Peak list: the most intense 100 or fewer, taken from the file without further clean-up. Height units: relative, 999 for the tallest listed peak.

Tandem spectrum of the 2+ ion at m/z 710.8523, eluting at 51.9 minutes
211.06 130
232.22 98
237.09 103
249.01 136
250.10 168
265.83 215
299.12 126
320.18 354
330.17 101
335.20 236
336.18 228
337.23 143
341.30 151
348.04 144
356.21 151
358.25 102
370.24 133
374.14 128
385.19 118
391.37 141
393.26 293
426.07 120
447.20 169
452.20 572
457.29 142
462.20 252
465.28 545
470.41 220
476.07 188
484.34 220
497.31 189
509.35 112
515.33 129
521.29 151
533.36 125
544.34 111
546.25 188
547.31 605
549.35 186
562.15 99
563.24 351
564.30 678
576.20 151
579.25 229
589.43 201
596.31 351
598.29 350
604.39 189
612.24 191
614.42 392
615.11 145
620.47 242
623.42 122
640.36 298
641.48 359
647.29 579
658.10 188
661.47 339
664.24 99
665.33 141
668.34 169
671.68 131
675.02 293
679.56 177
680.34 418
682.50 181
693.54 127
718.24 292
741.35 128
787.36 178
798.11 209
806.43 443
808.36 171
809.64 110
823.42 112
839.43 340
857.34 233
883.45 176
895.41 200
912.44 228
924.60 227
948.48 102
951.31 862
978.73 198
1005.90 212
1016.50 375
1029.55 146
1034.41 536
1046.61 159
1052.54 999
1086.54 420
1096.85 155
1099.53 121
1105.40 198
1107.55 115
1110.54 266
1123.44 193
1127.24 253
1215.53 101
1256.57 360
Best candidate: ALIATGSQDTQC[+57.0215]R
Estimated probability: 99%
Competing matches: none close
Theoretical neutral mass: 1419.6776 Da | Intensity explained: 23% | Cleavages seen: 6 of 12
Fragment assignments: 335.20 [y2] | 341.30 [a4] | 470.41 [b5] | 509.35 [b6-H2O] | 546.25 [y4-H2O] | 547.31 [y4-NH3] | 564.30 [y4] | 614.42 [b7] | 839.43 [b9-H2O] | 951.31 [y8] | 1052.54 [y9] | 1086.54 [b11] | 1123.44 [y10]

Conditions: Species of origin: Leishmania donovani. Recorded for this sample: strain: HU3; material: promastigote cells; time: mid-logarithmic growth phase; medium: RPMI with 10% fetal bovine serum and hemin. Proteins were subjected to digestion with trypsin. The data come from LTQ Orbitrap Velos. The fragment scans are low resolution (about ±0.5 m/z).